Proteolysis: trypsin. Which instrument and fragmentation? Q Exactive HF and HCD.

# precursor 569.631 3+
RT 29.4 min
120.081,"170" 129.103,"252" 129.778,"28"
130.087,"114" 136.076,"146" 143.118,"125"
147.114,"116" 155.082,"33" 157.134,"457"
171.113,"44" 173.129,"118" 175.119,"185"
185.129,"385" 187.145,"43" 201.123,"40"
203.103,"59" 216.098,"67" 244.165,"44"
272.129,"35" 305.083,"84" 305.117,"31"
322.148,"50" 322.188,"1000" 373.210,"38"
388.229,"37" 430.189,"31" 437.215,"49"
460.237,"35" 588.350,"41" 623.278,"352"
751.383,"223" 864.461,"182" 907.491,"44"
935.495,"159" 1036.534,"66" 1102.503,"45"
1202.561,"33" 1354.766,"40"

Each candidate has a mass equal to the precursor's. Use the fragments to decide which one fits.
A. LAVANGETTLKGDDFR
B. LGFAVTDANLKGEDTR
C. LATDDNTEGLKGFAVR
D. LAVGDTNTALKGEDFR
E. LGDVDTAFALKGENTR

Answer: D

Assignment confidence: almost certain
Matched peaks: immonium F = 120.081; int(AV-CO) = 143.118; a2 = 157.134; int(AV) = 171.113; y1 = 175.119; b2 = 185.129; int(TN) = 216.098; y2 = 322.188; y3 = 437.215; y5 = 623.278; y6 = 751.383; y7 = 864.461; y8 = 935.495; y9 = 1036.534